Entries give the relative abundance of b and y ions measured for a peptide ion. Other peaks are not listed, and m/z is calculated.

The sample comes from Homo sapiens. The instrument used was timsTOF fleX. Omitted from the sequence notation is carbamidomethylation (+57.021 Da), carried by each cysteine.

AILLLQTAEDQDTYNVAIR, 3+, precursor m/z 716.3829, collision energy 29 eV
288.2030 70 y2
298.2125 52 b3
359.2401 38 y3
411.2966 49 b4
458.3085 83 y4
524.3807 46 b5
572.3515 63 y5
735.4148 81 y6
748.3548 37 y13^2
753.4869 28 b7
824.5240 45 b8
836.4625 56 y7
868.9261 55 y15^2
951.4894 78 y8
953.5666 45 b9
1079.5480 10 y9
1194.5750 100 y10
1311.6791 33 b12

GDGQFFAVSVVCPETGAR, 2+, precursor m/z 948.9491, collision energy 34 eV
505.2041 100 b5
630.3206 51 y6
652.2726 65 b6
723.3097 66 b7
790.3512 53 y7
1008.4785 20 b10
1075.5200 49 y10
1107.5470 66 b11
1174.5885 54 y11
1392.6940 79 y13

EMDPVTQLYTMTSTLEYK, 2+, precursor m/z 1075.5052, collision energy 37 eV
439.2187 49 y3
572.2385 32 b5
653.3505 84 y5
673.2861 60 b6
740.3825 100 y6
801.3447 54 b7
841.4302 32 y7
914.4288 66 b8
972.4706 61 y8
1073.5183 62 y9
1077.4921 92 b9
1236.5817 38 y10
1410.6279 58 b12
1477.7244 54 y12
1497.6600 86 b13

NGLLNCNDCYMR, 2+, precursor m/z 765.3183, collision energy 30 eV
285.1557 82 b3
398.2398 100 b4
469.2228 38 y3
512.2827 75 b5
629.2534 98 y4
744.2803 59 y5
1018.3539 51 y7
1132.3969 63 y8
1245.4810 46 y9

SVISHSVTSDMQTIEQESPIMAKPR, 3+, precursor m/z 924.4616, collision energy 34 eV
602.3443 29 y5
611.3148 45 b6
710.3832 57 b7
750.3979 21 y13^2
812.4811 22 y7
980.4518 66 b18^2
1028.5558 100 y9
1124.5510 54 y20^2

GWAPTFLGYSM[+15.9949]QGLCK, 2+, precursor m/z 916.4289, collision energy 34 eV
244.1080 72 b2
307.1435 90 y2
315.1452 46 b3
412.1979 34 b4
477.2490 100 y4
605.3076 37 y5
660.3140 57 b6
752.3430 26 y6
773.3981 80 b7
830.4196 38 b8
839.3750 41 y7
993.4829 7 b9
1002.4383 31 y8
1059.4598 42 y9
1080.5149 18 b10
1172.5438 39 y10
1319.6123 44 y11
1412.6304 33 b13
1517.7126 21 y13
1525.7144 20 b14